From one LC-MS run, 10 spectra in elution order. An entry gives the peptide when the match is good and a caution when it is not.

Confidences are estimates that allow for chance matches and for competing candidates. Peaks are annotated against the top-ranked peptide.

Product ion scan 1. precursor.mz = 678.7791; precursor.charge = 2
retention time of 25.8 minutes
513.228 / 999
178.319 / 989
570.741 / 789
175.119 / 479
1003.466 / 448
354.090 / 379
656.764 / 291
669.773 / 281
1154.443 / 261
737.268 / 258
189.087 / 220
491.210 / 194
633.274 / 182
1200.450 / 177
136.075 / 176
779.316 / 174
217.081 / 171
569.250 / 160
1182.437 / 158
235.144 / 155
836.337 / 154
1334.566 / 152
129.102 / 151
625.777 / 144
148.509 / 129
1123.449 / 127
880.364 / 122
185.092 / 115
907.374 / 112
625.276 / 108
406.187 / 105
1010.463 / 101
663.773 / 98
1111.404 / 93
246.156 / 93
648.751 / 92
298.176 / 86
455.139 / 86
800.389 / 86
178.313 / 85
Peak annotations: imm(Y) 136.08, y1+ 175.12, a2+ 189.09, b2+ 217.08, y2+ 246.16, b3+ 354.09, y3+ 406.19, b4+ 455.14, y4+ 569.25, y9++ 570.74, parent-H2O++ 669.77, y8+ 1003.47, b9+ 1111.40, y9-NH3+ 1123.45, a10+ 1154.44, b10+ 1182.44
Proposed sequence: SEDTAVYYC(cam)AR and a sodium ion in place of a proton (+21.982 Da), position not fixed by the fragments
Assignment confidence: 0.90
Precursor neutral mass: 1355.544 Da

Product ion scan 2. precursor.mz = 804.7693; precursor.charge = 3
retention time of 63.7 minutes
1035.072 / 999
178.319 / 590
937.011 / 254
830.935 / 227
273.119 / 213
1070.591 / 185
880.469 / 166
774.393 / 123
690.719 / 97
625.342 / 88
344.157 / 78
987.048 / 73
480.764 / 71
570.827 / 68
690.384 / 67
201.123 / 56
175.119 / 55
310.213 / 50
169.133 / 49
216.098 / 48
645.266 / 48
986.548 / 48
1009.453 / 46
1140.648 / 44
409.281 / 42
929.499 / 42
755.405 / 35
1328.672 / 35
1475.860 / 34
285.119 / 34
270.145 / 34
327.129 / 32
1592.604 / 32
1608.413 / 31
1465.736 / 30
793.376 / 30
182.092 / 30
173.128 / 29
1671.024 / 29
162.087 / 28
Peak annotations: y1+ 175.12, b3+ 273.12, int PVL 310.21, b4-NH3+ 327.13, b4+ 344.16, int PVLV 409.28, y10++ 570.83, y7+ 755.41, y13++ 774.39, y14++ 830.94, y15++ 880.47, y16++ 937.01, y17++ 986.55, y17++ M+1 987.05, y18++ 1035.07, y19++ 1070.59, y10+ 1140.65
Proposed sequence: SGQAPVLVIYEDSKR(me)PSGIPER
Assignment confidence: 0.20
Lower-ranked matches: SGQAPVLVIYEDSK(me)RPSGIPER [0.20]; something unlisted [0.60]
The fragments leave the site open.
Precursor neutral mass: 2411.286 Da

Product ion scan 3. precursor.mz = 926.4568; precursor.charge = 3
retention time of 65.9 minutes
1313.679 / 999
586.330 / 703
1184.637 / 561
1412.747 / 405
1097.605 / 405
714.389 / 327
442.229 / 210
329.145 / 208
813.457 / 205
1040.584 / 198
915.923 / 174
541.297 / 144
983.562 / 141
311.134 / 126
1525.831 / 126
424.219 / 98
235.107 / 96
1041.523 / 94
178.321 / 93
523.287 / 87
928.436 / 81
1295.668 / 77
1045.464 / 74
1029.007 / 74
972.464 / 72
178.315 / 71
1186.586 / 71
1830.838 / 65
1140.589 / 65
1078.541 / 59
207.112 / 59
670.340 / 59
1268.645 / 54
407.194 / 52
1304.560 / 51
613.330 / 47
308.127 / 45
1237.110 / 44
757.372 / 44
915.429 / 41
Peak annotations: no ion series assigned
Proposed sequence: no peptide assigned
Precursor neutral mass: 2776.349 Da

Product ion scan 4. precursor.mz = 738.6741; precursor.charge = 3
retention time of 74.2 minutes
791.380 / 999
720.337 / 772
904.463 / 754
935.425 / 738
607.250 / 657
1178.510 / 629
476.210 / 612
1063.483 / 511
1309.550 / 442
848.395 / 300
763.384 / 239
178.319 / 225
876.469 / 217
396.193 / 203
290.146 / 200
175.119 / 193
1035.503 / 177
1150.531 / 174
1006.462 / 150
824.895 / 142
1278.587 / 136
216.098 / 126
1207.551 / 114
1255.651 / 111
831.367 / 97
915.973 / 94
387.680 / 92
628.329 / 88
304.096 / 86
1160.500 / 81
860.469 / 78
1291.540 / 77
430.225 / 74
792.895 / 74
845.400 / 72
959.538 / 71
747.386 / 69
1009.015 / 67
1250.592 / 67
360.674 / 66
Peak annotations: y1+ 175.12, int SQ 216.10, y2+ 290.15, int MDG 304.10, b7++ 360.67, b8-NH3++ 387.68, b8++ 396.19, y4+ 476.21, y5+ 607.25, b7+ 720.34, a8+ 763.38, b8+ 791.38, y7-NH3+ 831.37, y7+ 848.40, a9+ 876.47, b9+ 904.46, y8+ 935.43, y9+ 1006.46, b10+ 1035.50, y10+ 1063.48, b11+ 1150.53, y11-H2O+ 1160.50, y11+ 1178.51, b12+ 1207.55, a13+ 1250.59, b13+ 1278.59, y12-H2O+ 1291.54, y12+ 1309.55
Proposed sequence: YRGTAGNALMDGASQLMGEN(deam)R picked at isotope +1
Assignment confidence: 0.90
Calculated mass: 2212.0001 Da; Precursor neutral mass: 2213.000 Da (M+1 peak)

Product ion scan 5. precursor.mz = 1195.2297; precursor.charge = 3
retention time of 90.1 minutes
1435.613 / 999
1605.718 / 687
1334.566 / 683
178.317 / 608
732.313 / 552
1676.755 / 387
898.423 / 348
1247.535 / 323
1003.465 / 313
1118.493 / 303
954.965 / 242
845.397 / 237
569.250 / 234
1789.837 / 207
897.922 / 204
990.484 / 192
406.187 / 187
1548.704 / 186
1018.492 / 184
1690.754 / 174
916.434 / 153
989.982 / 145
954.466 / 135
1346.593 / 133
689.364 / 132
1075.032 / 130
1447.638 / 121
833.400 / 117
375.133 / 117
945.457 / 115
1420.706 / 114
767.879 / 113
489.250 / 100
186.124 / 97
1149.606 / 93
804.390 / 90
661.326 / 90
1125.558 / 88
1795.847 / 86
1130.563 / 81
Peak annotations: y3+ 406.19, y4+ 569.25, y5+ 732.31, y8+ 1003.47, y9+ 1118.49, y14+ 1676.76
Proposed sequence: VTM(ox)TTDTSTSTAYMELRSLRSDDTAVYYC(cam)AR picked at isotope +2
Assignment confidence: 0.30
Lower-ranked matches: VTMTTDTSTSTAYM(ox)ELRSLRSDDTAVYYC(cam)AR picked at isotope +2 [0.30]; something unlisted [0.40]
The fragments leave the site open.
Precursor neutral mass: 3582.667 Da (M+2 peak)

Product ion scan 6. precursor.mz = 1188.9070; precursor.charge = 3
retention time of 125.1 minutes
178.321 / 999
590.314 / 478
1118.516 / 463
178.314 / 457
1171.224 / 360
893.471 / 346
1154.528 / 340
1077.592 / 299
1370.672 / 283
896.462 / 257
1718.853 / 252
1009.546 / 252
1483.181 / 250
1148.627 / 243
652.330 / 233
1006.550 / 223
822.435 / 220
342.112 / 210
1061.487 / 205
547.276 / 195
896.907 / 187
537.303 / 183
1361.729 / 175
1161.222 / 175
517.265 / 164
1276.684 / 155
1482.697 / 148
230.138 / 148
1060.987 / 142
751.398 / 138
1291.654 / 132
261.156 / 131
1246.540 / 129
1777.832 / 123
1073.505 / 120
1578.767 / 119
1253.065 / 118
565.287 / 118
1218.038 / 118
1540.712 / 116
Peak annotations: y9++ 517.27, y16++ 896.91, y19++ 1061.49, y28-NH3++ 1578.77
Proposed sequence: SDTSGHFQRLLISLSQ(deam)GNRDESTNVDMSLAQR picked at isotope +1
Assignment confidence: 0.20
Lower-ranked matches: SDTSGHFQ(deam)RLLISLSQGNRDESTNVDMSLAQR picked at isotope +1 [0.15]; SDTSGHFQRLLISLSQGNRDESTN(deam)VDMSLAQR picked at isotope +1 [0.05]; SDTSGHFQRLLISLSQGN(deam)RDESTNVDMSLAQR picked at isotope +1 [0.05]; something unlisted [0.55]
Precursor neutral mass: 3563.699 Da (M+1 peak)

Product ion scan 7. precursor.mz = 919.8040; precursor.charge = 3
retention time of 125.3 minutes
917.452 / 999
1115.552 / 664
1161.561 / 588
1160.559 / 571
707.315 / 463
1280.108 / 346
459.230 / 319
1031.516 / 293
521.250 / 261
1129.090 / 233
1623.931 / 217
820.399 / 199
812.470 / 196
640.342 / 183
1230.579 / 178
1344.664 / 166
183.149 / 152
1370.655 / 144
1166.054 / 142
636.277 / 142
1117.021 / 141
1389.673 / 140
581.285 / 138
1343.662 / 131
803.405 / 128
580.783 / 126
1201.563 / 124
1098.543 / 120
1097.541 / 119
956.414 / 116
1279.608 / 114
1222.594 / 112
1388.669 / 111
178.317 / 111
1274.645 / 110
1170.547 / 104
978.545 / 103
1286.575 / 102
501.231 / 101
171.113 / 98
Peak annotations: b5+ 501.23, y14++ 812.47, y18++ 978.55, y21++ 1129.09, y14+ 1623.93
Proposed sequence: DATNVGDEGGFAPNILENKEGLE(me)LLK
Assignment confidence: 0.10
Lower-ranked matches: DATNVGDEGGFAPNILE(me)NKEGLELLK [0.10]; DATNVGDEGGFAPNILENKE(me)GLELLK [0.10]; DATNVGDEGGFAPNILENK(me)EGLELLK [0.05]; something unlisted [0.65]
The fragments leave the site open.
Precursor neutral mass: 2756.390 Da

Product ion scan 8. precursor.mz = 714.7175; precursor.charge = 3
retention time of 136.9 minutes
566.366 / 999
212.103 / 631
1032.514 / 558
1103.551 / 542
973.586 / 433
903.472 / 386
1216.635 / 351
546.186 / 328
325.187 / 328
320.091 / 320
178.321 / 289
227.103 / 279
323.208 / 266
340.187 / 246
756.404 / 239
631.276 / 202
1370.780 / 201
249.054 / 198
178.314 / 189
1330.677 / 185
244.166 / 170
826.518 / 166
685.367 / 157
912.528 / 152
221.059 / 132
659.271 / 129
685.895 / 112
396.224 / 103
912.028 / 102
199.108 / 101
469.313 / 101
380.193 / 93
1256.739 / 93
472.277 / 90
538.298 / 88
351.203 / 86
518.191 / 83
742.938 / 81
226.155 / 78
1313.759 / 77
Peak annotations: int GGP 212.10, a2+ 221.06, y2-H2O+ 226.16, y2+ 244.17, b2+ 249.05, b3+ 320.09, int PPK 323.21, int LGGP 325.19, int PEL 340.19, y4+ 469.31, a5+ 518.19, b5+ 546.19, y5+ 566.37, a6+ 631.28, b6+ 659.27, y13++ 685.90, y7+ 826.52, y17++ 912.03, y17++ M+1 912.53, y8+ 973.59, y11+ 1256.74, y12+ 1313.76, y13+ 1370.78
Proposed sequence: C(triox)PAPELLGGPSVFLFPPKPK
Assignment confidence: 0.90
Calculated mass: 2141.1231 Da; Precursor neutral mass: 2141.131 Da

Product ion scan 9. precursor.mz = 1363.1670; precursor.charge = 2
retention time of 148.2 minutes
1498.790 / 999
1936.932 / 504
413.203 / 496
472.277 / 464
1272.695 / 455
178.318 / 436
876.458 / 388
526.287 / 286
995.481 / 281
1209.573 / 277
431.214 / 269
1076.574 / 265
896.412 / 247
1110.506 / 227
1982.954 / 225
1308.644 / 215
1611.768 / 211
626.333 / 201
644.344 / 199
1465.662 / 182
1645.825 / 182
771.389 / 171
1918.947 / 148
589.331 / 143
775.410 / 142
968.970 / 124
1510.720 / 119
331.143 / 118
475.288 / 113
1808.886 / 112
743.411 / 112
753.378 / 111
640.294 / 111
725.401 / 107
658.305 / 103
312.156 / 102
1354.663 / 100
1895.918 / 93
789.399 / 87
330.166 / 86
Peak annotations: b3+ 331.14, b6+ 626.33
Proposed sequence: C(cam)GLVPVLAENYKTEGESC(cam)KNTPEK picked at isotope +2
Assignment confidence: 0.45
Lower-ranked matches: ANPVNRYMYVMDTRPKLNAMANR [0.05]; something unlisted [0.50]
The evidence is split between these peptides.
Precursor neutral mass: 2724.319 Da (M+2 peak)

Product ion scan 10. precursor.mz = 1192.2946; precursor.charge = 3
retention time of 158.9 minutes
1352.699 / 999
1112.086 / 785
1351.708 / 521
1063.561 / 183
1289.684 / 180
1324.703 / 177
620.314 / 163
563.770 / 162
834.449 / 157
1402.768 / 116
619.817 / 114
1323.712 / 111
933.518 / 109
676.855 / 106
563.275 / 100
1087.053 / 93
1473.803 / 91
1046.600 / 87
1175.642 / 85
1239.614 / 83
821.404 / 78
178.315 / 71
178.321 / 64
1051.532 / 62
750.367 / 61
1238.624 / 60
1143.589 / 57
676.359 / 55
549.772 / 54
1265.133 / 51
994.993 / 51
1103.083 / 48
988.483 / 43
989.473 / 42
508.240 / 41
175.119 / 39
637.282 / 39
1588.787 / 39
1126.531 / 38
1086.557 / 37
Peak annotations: y1+ 175.12, int PPPSE 508.24, b10++ 563.77, y5+ 620.31, int PPPSEE 637.28, b12++ 676.86, y7+ 834.45, y8+ 933.52, b9+ 989.47, b18++ 994.99, y9+ 1046.60, b19++ 1051.53, y19++ 1063.56, b20++ 1087.05, y20-H2O++ 1103.08, y20++ 1112.09, b10+ 1126.53, b21++ 1143.59, y10+ 1175.64, b11+ 1239.61, b23++ 1265.13, y11+ 1289.68, a12+ 1324.70, b12+ 1352.70, y12+ 1402.77, y13+ 1473.80
Proposed sequence: SGN(deam)TFRPEVHLLPPPSEELALNELVTLTC(cam)LAR
Assignment confidence: 0.75
Lower-ranked matches: something unlisted [0.25]
Precursor neutral mass: 3573.862 Da

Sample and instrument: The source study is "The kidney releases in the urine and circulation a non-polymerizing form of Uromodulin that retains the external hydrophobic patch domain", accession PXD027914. The sample was sourced from Homo sapiens. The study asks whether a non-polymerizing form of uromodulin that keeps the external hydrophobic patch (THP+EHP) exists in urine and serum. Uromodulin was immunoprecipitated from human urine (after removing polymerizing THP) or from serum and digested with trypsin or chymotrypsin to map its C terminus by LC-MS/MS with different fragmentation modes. Conditions of this sample: method: Orbitrap Fusion Lumos, trypsin digest, EThcD. Digest: trypsin. The data were collected using HCD fragmentation.